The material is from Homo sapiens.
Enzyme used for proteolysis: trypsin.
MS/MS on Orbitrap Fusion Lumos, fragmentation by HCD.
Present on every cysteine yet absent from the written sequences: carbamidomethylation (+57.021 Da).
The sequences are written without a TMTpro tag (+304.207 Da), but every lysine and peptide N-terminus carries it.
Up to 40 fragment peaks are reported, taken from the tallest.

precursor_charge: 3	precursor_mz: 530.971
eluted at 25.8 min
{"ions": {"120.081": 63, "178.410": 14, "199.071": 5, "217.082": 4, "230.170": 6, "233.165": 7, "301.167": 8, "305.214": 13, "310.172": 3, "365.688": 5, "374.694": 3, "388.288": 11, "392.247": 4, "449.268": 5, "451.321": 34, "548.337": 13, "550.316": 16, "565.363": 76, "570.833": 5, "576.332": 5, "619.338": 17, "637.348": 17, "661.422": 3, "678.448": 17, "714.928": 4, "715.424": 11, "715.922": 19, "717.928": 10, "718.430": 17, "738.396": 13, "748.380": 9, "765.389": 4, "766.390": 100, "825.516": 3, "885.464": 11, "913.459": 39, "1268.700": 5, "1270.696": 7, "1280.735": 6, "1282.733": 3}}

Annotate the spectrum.
Imm-F	120.081
internal-SE-18	199.071
internal-SE	217.082
tag ion	305.214
b(1)	392.247
b(2)	449.268
y(1)	451.321
y(2)-17	548.337
b(3)	550.316
y(2)	565.363
b(4)-18	619.338
b(4)	637.348
y(3)-17	661.422
y(3)	678.448
a(5)	738.396
b(5)-18	748.380
b(5)	766.390
y(4)	825.516
a(6)	885.464
b(6)	913.459

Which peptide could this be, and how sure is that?
SGTSEFLNK
Conf.: 0.99

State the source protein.
Endoplasmin (HSP90B1, P14625), residues 169 to 177.

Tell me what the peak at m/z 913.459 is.
m/z: 913.459 | Ion: b(6) | Description: the first 6 residues (SGTSEF), charge 1+

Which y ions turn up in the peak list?
y1, y2, y3 and y4.